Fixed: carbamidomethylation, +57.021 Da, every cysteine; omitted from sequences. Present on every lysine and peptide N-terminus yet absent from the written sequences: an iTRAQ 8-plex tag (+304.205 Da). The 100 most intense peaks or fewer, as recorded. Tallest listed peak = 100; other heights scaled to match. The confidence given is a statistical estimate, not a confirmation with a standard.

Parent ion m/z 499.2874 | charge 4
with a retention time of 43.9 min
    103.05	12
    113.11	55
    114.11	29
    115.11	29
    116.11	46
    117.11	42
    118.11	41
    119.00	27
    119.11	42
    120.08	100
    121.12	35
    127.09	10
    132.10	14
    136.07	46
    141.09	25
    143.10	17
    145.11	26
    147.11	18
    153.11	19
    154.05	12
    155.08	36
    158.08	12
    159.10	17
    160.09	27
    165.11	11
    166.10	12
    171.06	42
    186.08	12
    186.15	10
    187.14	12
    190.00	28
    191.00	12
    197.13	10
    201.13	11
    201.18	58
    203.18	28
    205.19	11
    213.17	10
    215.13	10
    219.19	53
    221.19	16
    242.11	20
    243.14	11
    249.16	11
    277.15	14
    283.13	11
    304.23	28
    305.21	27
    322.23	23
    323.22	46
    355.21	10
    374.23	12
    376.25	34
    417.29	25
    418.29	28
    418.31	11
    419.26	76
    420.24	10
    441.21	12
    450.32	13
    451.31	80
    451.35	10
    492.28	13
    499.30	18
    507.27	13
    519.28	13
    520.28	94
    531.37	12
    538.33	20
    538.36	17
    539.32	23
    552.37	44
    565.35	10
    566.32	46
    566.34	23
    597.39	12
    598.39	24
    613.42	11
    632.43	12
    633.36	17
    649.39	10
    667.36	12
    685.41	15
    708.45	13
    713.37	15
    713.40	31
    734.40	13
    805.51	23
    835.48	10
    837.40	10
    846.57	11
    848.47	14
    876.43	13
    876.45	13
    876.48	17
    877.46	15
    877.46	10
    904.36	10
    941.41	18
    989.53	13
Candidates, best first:
1. NFFYIISPGVTK 0.90
Elemental formula: C82[13C]14H148N20[15N]2O23 | Intensity explained: 34% | Bond coverage: 9 of 11 | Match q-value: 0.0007 | Protein: Polypeptide N-acetylgalactosaminyltransferase 1 (Galnt1, O08912) | Protein positions: 379-390 | Order not shown by the fragments: I6-S7, G9-V10
Annotated peaks: 451.31: y1 | 419.26: b1 | 113.11: reporter | 116.11: reporter | 566.32: b2 | 136.07: immonium Y | 552.37: y2 | 119.11: reporter | 117.11: reporter | 118.11: reporter | 121.12: reporter | 713.40: b3 | 115.11: reporter | 114.11: reporter | 305.21: intact tag | 805.51: y5 | 538.33: a2 | 242.11: internal SPG | 685.41: a3 | 708.45: y4 | 876.45: b4 | 989.53: b5

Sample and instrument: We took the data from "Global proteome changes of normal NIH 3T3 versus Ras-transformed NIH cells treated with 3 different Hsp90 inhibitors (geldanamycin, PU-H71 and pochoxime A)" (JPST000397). Sampled organism(s): Mus musculus. Sample conditions: material: cultured fibroblast cells; time: 24 h treatment; medium: DMEM with 10% fetal bovine serum; mixed in run: normal NIH-3T3 and Ras-transformed NIH-3T3 cells treated with vehicle (DMSO), geldanamycin, PU-H71 or pochoxime A. Protease used: trypsin. Source instrument: TripleTOF 5600.